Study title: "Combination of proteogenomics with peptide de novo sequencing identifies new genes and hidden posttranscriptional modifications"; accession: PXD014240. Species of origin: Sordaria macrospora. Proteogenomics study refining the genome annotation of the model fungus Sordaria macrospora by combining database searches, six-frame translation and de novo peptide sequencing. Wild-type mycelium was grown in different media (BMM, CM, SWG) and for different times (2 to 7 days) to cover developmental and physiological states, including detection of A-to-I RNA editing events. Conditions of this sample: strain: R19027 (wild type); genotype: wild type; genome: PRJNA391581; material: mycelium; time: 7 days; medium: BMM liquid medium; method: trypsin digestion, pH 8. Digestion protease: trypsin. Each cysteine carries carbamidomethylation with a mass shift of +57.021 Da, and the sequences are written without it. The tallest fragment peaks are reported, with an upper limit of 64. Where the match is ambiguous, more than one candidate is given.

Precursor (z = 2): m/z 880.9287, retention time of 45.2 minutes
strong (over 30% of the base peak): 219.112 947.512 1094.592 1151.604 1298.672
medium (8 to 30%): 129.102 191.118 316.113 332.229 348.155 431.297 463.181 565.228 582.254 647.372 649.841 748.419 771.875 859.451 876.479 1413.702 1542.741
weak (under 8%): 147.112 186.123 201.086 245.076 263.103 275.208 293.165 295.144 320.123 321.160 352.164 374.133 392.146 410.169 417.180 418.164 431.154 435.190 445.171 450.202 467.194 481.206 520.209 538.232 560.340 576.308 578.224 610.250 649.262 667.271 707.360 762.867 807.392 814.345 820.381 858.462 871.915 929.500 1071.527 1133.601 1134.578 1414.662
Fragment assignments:
147.11	y1
275.21	y2
332.23	y3
431.30	y4
560.34	y5
647.37	y6
748.42	y7
876.48	y8
947.51	y9
1094.59	y10
1151.60	y11
576.31	y11(2+)
1298.67	y12
649.84	y12(2+)
1413.70	y13
707.36	y13(2+)
1542.74	y14
771.88	y14(2+)
807.39	y15(2+)
219.11	b2
348.16	b3
463.18	b4
610.25	b5
667.27	b6
814.35	b7
129.10	y1-H2O
858.46	y8-H2O
859.45	y8-NH3
929.50	y9-H2O
1133.60	y11-H2O
1134.58	y11-NH3
762.87	y14-H2O(2+)
445.17	b4-H2O
649.26	b6-H2O
191.12	a2
435.19	a4
582.25	a5
871.92	prec-H2O(2+)
186.12	internal GK
201.09	internal AE
245.08	internal ED
263.10	internal DF
316.11	internal AED
320.12	internal DFG
352.16	internal FGF
374.13	internal EDF-H2O
392.15	internal EDF
467.19	internal DFGF
Putative peptide: FAEDFGFAQTSEVGKK 99%
PTMs: none
Precursor error: +0.6 ppm
Intensity explained: 92%
Backbone bonds with an ion: 15 of 15
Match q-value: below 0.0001
From protein: VOC domain-containing protein (SMACR_03010, A0A8S8ZFN0)
Neutral mass: 1759.843 Da